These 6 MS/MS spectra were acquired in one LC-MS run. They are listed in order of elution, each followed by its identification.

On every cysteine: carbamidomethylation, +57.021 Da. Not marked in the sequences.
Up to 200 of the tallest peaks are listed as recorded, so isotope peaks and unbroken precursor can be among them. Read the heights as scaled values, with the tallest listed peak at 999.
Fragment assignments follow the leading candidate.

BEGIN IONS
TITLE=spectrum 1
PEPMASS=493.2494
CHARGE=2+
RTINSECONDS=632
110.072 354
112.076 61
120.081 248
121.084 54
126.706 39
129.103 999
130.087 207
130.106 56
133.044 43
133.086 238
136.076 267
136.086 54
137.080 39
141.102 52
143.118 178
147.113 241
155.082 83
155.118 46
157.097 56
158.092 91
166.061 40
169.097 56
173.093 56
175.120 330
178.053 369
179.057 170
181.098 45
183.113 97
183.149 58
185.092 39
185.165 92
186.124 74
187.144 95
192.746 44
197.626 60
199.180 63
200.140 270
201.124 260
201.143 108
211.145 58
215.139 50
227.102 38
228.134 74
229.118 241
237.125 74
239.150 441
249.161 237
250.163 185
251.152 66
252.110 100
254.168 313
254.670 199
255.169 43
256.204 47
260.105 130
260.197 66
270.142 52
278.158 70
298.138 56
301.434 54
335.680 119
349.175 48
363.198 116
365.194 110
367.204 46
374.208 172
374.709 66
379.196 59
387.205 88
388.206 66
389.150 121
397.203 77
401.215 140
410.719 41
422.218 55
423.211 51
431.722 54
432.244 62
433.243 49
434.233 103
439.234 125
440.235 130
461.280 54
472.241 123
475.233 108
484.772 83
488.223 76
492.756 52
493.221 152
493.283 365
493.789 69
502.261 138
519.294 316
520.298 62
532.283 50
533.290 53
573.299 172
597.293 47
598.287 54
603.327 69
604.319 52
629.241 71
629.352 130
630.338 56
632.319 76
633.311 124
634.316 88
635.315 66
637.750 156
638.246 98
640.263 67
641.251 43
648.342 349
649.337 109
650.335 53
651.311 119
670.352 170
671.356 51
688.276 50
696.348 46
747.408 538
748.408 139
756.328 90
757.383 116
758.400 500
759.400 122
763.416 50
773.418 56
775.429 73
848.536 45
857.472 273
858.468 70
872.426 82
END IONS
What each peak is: [(158.092, "y1-NH3"), (175.120, "y1"), (201.124, "a2"), (229.118, "b2"), (298.138, "b3-H2O"), (335.680, "y6^2"), (379.196, "y7^2"), (401.215, "y3"), (502.261, "y4"), (573.299, "y5"), (670.352, "y6"), (671.356, "y6 isotope"), (757.383, "y7")]
Potential peptides: {"LDSPATPER": "90%"}
Modifications: none
Monoisotopic mass: 984.4876 Da
Bonds covered: 6 of 8
Protein: Xanthine dehydrogenase/oxidase (xdh, E7F022)
Residues whose order the peaks leave open: L1-D2, P7-E8

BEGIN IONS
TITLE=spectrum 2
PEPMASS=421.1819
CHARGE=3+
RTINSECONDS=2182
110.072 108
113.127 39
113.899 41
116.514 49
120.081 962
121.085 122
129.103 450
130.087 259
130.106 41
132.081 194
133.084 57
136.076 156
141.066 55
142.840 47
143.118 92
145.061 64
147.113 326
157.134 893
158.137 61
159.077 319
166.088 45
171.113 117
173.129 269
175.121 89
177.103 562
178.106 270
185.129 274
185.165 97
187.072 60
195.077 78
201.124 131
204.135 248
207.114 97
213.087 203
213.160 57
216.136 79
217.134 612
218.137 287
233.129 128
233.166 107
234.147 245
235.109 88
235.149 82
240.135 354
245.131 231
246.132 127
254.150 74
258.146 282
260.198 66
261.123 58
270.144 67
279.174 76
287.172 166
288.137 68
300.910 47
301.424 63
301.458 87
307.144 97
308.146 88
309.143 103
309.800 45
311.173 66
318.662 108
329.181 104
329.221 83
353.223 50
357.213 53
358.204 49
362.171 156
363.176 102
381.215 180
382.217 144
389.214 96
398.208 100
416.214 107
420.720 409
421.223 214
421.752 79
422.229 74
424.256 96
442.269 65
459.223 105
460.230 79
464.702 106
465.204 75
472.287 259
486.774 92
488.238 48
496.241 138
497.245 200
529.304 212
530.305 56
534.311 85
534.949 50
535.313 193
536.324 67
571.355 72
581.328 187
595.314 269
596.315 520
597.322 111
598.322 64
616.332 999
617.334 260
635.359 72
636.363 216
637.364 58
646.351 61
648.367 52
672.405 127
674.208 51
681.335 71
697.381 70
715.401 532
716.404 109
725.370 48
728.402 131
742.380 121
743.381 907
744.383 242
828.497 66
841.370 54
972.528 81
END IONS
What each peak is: [(110.072, "H immonium"), (120.081, "F immonium"), (121.085, "F immonium isotope"), (129.103, "y1-H2O"), (130.087, "y1-NH3"), (130.106, "y1-H2O isotope"), (136.076, "Y immonium"), (147.113, "y1"), (159.077, "a2"), (187.072, "b2"), (216.136, "y2-H2O"), (234.147, "y2"), (235.149, "y2 isotope"), (464.702, "y7^2"), (465.204, "y7^2 isotope"), (681.335, "y5"), (841.370, "y6")]
Potential peptides: {"DAFSCFHYSK": "99%"}
Modifications: only the fixed ones
Monoisotopic mass: 1260.5234 Da
Bonds covered: 6 of 9
Protein: Mitochondrial intermembrane space import and assembly protein 40 (chchd4, Q6DEI8)
Residues whose order the peaks leave open: D1-A2, F6-Y8

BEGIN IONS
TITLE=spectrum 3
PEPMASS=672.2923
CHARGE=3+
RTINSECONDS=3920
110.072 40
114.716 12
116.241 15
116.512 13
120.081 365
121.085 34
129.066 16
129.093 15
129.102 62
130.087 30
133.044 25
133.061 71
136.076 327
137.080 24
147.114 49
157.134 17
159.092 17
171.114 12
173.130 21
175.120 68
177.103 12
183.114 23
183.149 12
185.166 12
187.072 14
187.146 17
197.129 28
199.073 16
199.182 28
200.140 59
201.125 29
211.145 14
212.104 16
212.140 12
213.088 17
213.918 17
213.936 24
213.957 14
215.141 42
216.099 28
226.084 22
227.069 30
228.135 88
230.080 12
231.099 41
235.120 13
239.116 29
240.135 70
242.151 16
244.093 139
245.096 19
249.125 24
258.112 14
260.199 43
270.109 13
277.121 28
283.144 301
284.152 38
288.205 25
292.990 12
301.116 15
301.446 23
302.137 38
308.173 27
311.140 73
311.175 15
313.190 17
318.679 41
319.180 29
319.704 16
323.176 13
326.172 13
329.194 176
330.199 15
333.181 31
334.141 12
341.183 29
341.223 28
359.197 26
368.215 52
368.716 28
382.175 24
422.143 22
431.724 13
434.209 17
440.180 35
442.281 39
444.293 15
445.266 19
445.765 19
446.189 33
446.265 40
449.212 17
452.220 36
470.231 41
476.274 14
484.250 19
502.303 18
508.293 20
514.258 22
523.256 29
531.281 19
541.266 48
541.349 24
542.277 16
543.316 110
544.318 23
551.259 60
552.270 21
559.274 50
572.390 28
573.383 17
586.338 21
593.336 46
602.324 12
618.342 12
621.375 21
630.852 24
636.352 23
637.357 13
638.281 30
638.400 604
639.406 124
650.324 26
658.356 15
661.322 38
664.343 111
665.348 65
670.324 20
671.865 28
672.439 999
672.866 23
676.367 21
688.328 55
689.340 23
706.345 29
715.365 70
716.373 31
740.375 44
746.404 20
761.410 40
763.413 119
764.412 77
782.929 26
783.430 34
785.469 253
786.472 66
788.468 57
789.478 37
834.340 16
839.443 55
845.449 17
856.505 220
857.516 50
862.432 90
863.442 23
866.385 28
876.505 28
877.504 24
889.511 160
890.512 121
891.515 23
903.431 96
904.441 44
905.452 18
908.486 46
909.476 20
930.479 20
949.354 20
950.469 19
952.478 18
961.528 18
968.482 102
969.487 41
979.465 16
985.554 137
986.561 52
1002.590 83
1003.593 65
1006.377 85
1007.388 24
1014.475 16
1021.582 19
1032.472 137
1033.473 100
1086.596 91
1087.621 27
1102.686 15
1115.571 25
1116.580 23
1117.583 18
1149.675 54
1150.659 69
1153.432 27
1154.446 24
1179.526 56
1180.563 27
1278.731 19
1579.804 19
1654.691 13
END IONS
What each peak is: [(120.081, "F immonium"), (121.085, "F immonium isotope"), (129.102, "y1-H2O"), (130.087, "y1-NH3"), (133.044, "C(cam) immonium"), (147.114, "y1"), (333.181, "y3"), (431.724, "y8^2"), (446.189, "b3"), (446.265, "y4"), (541.266, "b4-H2O"), (543.316, "y5"), (544.318, "y5 isotope"), (559.274, "b4"), (658.356, "y6"), (715.365, "y7"), (716.373, "y7 isotope"), (834.340, "b6"), (862.432, "y8"), (863.442, "y8 isotope"), (949.354, "b7"), (1006.377, "b8"), (1007.388, "b8 isotope"), (1153.432, "b9")]
Potential peptides: {"RCELCDDGFFGDPLGEK": "90%"}
Modifications: only the fixed ones
Monoisotopic mass: 2013.8561 Da
Bonds covered: 12 of 16
Protein: Laminin subunit gamma-1 (lamc1, Q1LVF0)
Residues whose order the peaks leave open: R1-E3, C5-D6, G15-E16
Probably mixed in: GSLTEAFPVLPGR (2+, m/z 672.37): y1 175.120, y3 329.194, b4 359.197, y4 442.281, y5 541.349, y6 638.400, b7 706.345, y7 785.469, y8 856.505, y9 985.554, y10 1086.596

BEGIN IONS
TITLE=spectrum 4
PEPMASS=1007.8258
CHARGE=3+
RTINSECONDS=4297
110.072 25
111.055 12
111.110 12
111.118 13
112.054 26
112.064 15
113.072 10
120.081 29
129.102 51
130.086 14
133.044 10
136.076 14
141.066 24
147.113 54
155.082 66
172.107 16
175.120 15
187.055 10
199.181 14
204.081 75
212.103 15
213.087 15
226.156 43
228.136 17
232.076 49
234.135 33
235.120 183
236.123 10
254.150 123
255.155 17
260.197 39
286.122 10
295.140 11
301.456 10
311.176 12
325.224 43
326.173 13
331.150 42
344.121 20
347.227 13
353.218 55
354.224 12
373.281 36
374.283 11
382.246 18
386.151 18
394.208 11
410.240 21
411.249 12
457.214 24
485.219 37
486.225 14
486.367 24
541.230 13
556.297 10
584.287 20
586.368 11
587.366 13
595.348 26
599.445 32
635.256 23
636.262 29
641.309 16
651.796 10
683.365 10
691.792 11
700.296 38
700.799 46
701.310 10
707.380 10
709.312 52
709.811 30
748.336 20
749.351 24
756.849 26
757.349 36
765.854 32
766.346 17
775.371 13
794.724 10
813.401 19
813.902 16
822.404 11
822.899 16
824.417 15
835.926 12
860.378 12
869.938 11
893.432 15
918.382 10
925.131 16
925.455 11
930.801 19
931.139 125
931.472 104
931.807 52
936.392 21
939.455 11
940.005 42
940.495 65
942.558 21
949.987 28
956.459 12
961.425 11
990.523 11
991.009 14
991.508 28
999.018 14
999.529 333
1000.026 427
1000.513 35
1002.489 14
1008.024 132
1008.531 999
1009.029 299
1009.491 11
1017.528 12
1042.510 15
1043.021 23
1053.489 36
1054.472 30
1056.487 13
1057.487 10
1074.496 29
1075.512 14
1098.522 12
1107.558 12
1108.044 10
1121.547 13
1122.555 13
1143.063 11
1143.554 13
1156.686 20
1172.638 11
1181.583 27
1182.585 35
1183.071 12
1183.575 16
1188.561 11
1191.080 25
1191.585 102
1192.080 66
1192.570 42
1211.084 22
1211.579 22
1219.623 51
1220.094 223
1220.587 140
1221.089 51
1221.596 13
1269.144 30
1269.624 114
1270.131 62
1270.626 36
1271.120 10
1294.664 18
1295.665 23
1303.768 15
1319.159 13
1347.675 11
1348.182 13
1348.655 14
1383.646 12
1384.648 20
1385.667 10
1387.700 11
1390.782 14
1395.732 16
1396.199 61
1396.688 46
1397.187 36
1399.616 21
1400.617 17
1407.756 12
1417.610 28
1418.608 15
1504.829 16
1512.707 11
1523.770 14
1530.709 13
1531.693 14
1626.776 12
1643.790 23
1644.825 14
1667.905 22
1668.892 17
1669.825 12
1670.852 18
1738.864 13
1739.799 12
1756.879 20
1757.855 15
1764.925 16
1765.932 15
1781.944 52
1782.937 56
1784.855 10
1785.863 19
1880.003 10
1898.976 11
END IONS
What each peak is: [(120.081, "F immonium"), (129.102, "y1-H2O"), (130.086, "y1-NH3"), (133.044, "a1"), (147.113, "y1"), (204.081, "a2"), (232.076, "b2"), (347.227, "y3"), (386.151, "b4"), (485.219, "b5"), (486.225, "b5 isotope"), (556.297, "a6"), (584.287, "b6"), (595.348, "y5"), (641.309, "b7"), (824.417, "y7"), (930.801, "y26^3"), (1042.510, "y18^2"), (1043.021, "y18^2 isotope"), (1053.489, "y9"), (1098.522, "y19-NH3^2"), (1181.583, "y10"), (1182.585, "y10 isotope"), (1191.080, "y21^2"), (1211.084, "y22-NH3^2"), (1211.579, "y22-NH3^2 isotope"), (1294.664, "y11"), (1295.665, "y11 isotope"), (1407.756, "y12")]
Potential peptides: {"CAPGVVGPAEADIDFDIIKNDNDTFTVK": "90%"}
Modifications: only the fixed ones
Monoisotopic mass: 3020.4437 Da
Bonds covered: 14 of 27
Residues whose order the peaks leave open: C1-A2, P3-G4, P8-E10, A11-D16, N20-D21, N22-D23, T24-F25, T26-V27
Probably mixed in: HPNYNSFTINNDILLIK (2+, m/z 1008.53): b2 235.120, y2 260.197, y3 373.281, y4 486.367, y8 942.558, b8 961.425, b9 1074.496, y11 1303.768, b12 1417.610, b13 1530.709, b14 1643.790, y14 1667.905, b15 1756.879, y15 1781.944

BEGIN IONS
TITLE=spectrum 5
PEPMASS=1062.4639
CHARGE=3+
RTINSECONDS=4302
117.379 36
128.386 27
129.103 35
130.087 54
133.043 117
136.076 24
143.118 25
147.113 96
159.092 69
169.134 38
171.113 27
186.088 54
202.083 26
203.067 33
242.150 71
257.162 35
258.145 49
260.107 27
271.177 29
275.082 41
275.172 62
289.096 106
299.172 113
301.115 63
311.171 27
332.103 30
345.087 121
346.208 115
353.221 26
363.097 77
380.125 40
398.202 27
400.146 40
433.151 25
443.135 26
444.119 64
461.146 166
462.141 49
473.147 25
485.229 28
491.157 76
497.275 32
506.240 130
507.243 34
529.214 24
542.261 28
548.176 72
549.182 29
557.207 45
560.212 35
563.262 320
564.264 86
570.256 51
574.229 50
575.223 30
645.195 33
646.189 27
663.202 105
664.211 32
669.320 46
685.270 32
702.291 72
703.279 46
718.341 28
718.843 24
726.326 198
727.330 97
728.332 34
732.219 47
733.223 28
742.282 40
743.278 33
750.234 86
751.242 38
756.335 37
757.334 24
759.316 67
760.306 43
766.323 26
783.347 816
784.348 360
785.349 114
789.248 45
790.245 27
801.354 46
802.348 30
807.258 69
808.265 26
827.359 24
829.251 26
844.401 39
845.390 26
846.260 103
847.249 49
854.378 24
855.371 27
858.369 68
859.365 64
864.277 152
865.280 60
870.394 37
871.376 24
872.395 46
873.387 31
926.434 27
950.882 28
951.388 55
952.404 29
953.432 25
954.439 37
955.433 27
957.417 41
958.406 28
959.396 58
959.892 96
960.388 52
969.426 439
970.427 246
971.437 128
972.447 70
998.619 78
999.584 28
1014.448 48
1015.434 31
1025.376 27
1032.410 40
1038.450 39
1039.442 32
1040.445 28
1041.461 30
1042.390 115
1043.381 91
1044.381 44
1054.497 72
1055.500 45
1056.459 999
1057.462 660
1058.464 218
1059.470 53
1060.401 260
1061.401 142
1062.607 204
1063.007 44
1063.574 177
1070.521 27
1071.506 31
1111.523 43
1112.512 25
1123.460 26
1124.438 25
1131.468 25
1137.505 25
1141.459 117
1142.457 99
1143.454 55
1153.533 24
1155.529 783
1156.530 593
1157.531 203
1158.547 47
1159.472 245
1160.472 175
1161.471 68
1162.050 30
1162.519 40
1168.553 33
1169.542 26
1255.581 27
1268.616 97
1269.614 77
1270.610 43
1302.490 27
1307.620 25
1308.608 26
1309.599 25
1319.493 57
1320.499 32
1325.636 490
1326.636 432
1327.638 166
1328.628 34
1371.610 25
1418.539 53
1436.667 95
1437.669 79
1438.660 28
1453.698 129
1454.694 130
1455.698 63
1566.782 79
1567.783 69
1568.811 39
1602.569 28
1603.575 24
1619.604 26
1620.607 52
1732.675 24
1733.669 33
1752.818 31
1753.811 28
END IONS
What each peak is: [(129.103, "y1-H2O"), (130.087, "y1-NH3"), (133.043, "C(cam) immonium"), (136.076, "Y immonium"), (143.118, "GI-CO internal"), (147.113, "y1"), (159.092, "W immonium"), (171.113, "GI internal"), (186.088, "QG internal"), (202.083, "SGG internal"), (203.067, "b2"), (242.150, "LQ internal"), (257.162, "y2-H2O"), (258.145, "y2-NH3"), (260.107, "VC internal"), (275.082, "CN internal"), (275.172, "y2"), (289.096, "CQ internal"), (299.172, "LQG internal"), (301.115, "QGD internal"), (311.171, "GGPV internal"), (332.103, "CNG internal"), (345.087, "b3-H2O"), (346.208, "y3"), (353.221, "GPVV internal"), (363.097, "b3"), (433.151, "SCQG internal"), (461.146, "CQGD internal"), (473.147, "b4-H2O"), (491.157, "b4"), (506.240, "y4"), (507.243, "y4 isotope"), (548.176, "b5"), (549.182, "b5 isotope"), (563.262, "y5"), (564.264, "y5 isotope"), (645.195, "b6-H2O"), (663.202, "b6"), (664.211, "b6 isotope"), (718.341, "y13-H2O^2"), (718.843, "y13-H2O^2 isotope"), (726.326, "y6"), (727.330, "y6 isotope"), (728.332, "y6 2nd isotope"), (732.219, "b7-H2O"), (733.223, "b7-H2O isotope"), (750.234, "b7"), (751.242, "b7 isotope"), (766.323, "y7-NH3"), (783.347, "y7"), (784.348, "y7 isotope"), (785.349, "y7 2nd isotope"), (789.248, "b8-H2O"), (790.245, "b8-H2O isotope"), (807.258, "b8"), (808.265, "b8 isotope"), (846.260, "b9-H2O"), (847.249, "b9-NH3"), (864.277, "b9"), (865.280, "b9 isotope"), (952.404, "y8-NH3"), (969.426, "y8"), (970.427, "y8 isotope"), (971.437, "y8 2nd isotope"), (972.447, "y8 3rd isotope"), (1032.410, "a11"), (1038.450, "y9-H2O"), (1042.390, "b11-H2O"), (1054.497, "y19-H2O^2"), (1056.459, "y9"), (1057.462, "y9 isotope"), (1058.464, "y9 2nd isotope"), (1059.470, "y9 3rd isotope"), (1060.401, "b11"), (1061.401, "b11 isotope"), (1131.468, "a12"), (1137.505, "y10-H2O"), (1141.459, "b12-H2O"), (1142.457, "b12-H2O isotope"), (1143.454, "b12-H2O 2nd isotope"), (1155.529, "y10"), (1156.530, "y10 isotope"), (1157.531, "y10 2nd isotope"), (1159.472, "b12"), (1160.472, "b12 isotope"), (1161.471, "b12 2nd isotope"), (1268.616, "y11"), (1269.614, "y11 isotope"), (1270.610, "y11 2nd isotope"), (1307.620, "y12-H2O"), (1308.608, "y12-NH3"), (1319.493, "b13"), (1320.499, "b13 isotope"), (1325.636, "y12"), (1326.636, "y12 isotope"), (1327.638, "y12 2nd isotope"), (1436.667, "y13-NH3"), (1437.669, "y13-NH3 isotope"), (1453.698, "y13"), (1454.694, "y13 isotope"), (1455.698, "y13 2nd isotope"), (1566.782, "y14"), (1567.783, "y14 isotope"), (1602.569, "b16-NH3"), (1603.575, "b16-NH3 isotope"), (1619.604, "b16"), (1732.675, "b17"), (1733.669, "b17 isotope")]
Potential peptides: {"DSCQGDSGGPVVCNGELQGIVSWGYGCAQK": "99%"}
Modifications: only the fixed ones
Monoisotopic mass: 3184.3648 Da
Bonds covered: 25 of 29
Protein: Serine protease 59, tandem duplicate 2 isoform X1 (prss59.2, A0AC58HF42)
Residues whose order the peaks leave open: D1-S2, P10-V11, N14-E16

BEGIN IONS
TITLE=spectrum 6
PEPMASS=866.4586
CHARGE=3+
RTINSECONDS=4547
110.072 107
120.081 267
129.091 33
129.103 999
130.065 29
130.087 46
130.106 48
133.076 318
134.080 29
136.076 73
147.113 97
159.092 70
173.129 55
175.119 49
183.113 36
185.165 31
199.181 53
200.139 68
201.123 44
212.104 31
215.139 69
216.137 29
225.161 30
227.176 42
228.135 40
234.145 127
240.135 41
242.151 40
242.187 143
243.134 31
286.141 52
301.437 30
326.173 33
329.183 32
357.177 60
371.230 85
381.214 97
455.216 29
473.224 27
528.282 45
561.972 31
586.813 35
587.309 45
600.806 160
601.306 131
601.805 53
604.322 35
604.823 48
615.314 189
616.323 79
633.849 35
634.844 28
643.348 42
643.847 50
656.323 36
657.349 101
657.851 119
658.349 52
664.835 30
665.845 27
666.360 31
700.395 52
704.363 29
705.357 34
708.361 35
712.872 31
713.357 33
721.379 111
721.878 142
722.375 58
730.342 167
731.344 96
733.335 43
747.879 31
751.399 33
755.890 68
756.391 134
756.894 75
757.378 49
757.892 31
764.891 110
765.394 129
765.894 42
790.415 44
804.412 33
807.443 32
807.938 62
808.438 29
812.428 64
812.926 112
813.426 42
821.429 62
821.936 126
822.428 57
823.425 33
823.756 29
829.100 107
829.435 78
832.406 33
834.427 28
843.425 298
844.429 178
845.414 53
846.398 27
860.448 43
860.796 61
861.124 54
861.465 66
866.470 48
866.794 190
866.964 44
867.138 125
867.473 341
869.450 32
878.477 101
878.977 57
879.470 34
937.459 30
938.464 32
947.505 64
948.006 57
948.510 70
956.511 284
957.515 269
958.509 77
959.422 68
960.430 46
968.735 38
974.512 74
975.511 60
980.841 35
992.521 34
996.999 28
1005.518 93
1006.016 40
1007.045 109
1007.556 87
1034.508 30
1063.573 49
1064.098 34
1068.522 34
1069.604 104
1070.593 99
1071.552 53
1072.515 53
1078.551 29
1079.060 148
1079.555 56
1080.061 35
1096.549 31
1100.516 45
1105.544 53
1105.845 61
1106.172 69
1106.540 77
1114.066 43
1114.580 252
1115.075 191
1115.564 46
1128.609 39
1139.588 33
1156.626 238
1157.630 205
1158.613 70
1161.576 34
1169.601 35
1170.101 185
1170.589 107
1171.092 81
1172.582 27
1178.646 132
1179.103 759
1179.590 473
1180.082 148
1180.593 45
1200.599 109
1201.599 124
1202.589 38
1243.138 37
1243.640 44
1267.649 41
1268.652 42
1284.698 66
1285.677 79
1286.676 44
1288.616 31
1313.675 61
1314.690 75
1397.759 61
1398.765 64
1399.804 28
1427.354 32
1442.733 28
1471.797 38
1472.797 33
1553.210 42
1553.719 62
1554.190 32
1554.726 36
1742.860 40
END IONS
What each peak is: [(120.081, "F immonium"), (129.103, "y1-H2O"), (130.087, "y1-NH3"), (130.106, "y1-H2O isotope"), (147.113, "y1"), (216.137, "y2-H2O"), (225.161, "b2-NH3"), (234.145, "y2"), (242.187, "b2"), (329.183, "KEA internal"), (371.230, "b3"), (381.214, "y3"), (528.282, "y4"), (600.806, "b10^2"), (601.306, "b10^2 isotope"), (601.805, "b10^2 2nd isotope"), (615.314, "y5"), (616.323, "y5 isotope"), (633.849, "y11-H2O^2"), (657.349, "b11^2"), (657.851, "b11^2 isotope"), (658.349, "b11^2 2nd isotope"), (704.363, "b6"), (712.872, "b12-NH3^2"), (721.379, "b12^2"), (721.878, "b12^2 isotope"), (722.375, "b12^2 2nd isotope"), (730.342, "y6"), (731.344, "y6 isotope"), (755.890, "b13-H2O^2"), (764.891, "b13^2"), (765.394, "b13^2 isotope"), (765.894, "b13^2 2nd isotope"), (812.428, "y14^2"), (812.926, "b14-NH3^2"), (813.426, "b14-NH3^2 isotope"), (821.429, "b14^2"), (843.425, "y7"), (844.429, "y7 isotope"), (860.796, "p-NH3^3"), (861.124, "p-NH3^3 isotope"), (861.465, "p-NH3^3 2nd isotope"), (869.450, "y15^2"), (947.505, "y16^2"), (948.006, "y16^2 isotope"), (948.510, "y16^2 2nd isotope"), (956.511, "y8"), (957.515, "y8 isotope"), (974.512, "b8"), (975.511, "b8 isotope"), (1069.604, "y9"), (1071.552, "b9"), (1078.551, "y18^2"), (1105.544, "y19-NH3^2"), (1114.066, "y19^2"), (1139.588, "y10-NH3"), (1156.626, "y10"), (1157.630, "y10 isotope"), (1169.601, "y20-H2O^2"), (1200.599, "b10"), (1201.599, "b10 isotope"), (1267.649, "y11-NH3"), (1268.652, "y11-NH3 isotope"), (1284.698, "y11"), (1313.675, "b11"), (1397.759, "y12"), (1398.765, "y12 isotope")]
Potential peptides: {"IKEAFDRNPELQSLLLDSFFSK": "99%"}
Modifications: none
Monoisotopic mass: 2596.3537 Da
Bonds covered: 19 of 21
Protein: 6-phosphogluconate dehydrogenase, decarboxylating (pgd, F1Q883)
Residues whose order the peaks leave open: I1-K2, F5-D6

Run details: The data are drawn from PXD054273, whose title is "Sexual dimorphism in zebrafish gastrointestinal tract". Organism of origin: Danio rerio. The sample: material: gastrointestinal tract. Proteolysis: trypsin. MS/MS on Q Exactive HF, fragmentation by HCD.